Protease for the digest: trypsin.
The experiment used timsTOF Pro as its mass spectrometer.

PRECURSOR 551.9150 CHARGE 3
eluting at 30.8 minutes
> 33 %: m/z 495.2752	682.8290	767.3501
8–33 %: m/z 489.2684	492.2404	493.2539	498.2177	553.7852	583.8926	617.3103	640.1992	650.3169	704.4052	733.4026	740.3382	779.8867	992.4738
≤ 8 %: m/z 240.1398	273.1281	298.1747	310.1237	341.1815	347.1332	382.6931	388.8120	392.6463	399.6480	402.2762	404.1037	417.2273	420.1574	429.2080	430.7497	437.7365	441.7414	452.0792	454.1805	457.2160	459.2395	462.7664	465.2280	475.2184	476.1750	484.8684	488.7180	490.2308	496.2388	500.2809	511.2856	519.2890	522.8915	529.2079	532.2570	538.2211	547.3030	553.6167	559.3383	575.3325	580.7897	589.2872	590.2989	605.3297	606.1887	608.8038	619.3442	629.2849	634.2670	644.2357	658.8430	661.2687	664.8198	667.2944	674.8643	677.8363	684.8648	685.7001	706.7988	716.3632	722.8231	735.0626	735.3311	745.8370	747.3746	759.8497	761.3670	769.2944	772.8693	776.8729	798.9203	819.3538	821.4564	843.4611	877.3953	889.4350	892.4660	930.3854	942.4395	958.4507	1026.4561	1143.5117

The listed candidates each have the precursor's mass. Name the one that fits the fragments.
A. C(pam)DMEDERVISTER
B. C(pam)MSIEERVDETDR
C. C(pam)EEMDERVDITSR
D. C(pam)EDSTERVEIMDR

A.

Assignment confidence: very strong
Fragment assignments: 430.7497 y7(2+), 475.2184 y4-NH3, 492.2404 y4, 495.2752 y8(2+), 605.3297 y5, 608.8038 y10-NH3(2+), 617.3103 y10(2+), 682.8290 y11(2+), 704.4052 y6, 740.3382 y12(2+), 843.4611 y7-NH3